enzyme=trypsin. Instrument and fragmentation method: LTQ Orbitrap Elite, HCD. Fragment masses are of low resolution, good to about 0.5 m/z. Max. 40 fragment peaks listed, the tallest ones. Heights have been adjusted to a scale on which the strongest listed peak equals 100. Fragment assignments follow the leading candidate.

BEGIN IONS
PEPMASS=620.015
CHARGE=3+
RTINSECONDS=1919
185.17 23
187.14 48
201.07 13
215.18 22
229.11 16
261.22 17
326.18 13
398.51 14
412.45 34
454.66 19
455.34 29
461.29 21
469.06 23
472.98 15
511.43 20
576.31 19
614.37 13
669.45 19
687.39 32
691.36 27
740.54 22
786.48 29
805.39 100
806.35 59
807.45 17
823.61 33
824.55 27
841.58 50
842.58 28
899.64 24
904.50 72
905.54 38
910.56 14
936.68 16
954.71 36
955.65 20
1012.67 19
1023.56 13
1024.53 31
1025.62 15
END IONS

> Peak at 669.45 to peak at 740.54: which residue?
Taking the difference yields 71.09, in agreement with alanine (A), residue mass 71.04.

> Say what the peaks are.
261.22 = y2; 461.29 = y4; 576.31 = y5; 691.36 = y6; 805.39 = y7; 904.50 = y8; 412.45 = b4; 511.43 = b5; 669.45 = b7; 740.54 = b8; 841.58 = b9; 954.71 = b10; 823.61 = b9-H2O; 936.68 = b10-H2O; 469.06 = b10-H2O(2+); 614.37 = prec-H2O(3+); 806.35 = y7+i; 842.58 = b9+i; 905.54 = y8+i; 955.65 = b10+i

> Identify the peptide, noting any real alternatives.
{"KVIAVTGATLVNDDSLNK": "99%"}